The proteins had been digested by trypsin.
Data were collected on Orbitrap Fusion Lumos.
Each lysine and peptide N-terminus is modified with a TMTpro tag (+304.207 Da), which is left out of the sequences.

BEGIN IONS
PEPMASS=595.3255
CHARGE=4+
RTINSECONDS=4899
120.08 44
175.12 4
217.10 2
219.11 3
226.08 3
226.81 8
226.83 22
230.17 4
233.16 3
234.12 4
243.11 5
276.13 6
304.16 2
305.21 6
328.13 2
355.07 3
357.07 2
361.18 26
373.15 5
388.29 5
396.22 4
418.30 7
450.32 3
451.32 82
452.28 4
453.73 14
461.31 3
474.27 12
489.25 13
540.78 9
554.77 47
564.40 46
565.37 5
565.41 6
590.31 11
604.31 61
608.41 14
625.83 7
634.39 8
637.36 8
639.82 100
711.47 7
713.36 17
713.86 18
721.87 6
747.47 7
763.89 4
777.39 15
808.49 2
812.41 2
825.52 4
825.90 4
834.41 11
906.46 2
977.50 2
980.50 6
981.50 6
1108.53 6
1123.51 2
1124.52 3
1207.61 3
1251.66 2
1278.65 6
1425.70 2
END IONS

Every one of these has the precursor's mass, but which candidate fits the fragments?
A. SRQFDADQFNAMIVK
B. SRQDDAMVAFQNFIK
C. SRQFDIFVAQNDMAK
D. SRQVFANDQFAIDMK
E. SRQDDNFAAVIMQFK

Option B. Number of matched b and y ions: 1 for A, 19 for B, 1 for C, 1 for D and 4 for E.

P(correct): 0.99
Annotated peaks:
120.08,immonium F
219.11,internal-AF
243.11,internal-QN
276.13,internal-FQ
305.21,intact tag
396.22,b4++
451.32,y1+
453.73,b5++
489.25,b6++
554.77,b7++
564.40,y2+
604.31,b8++
639.82,b9++
711.47,y3+
713.36,b10++
713.86,b10++ isotope
777.39,b11++
808.49,y4-NH3+
825.52,y4+
825.90,b12-NH3++
834.41,b12++
906.46,b5+
977.50,b6+
1108.53,b7+
1207.61,b8+
1278.65,b9+
1425.70,b10+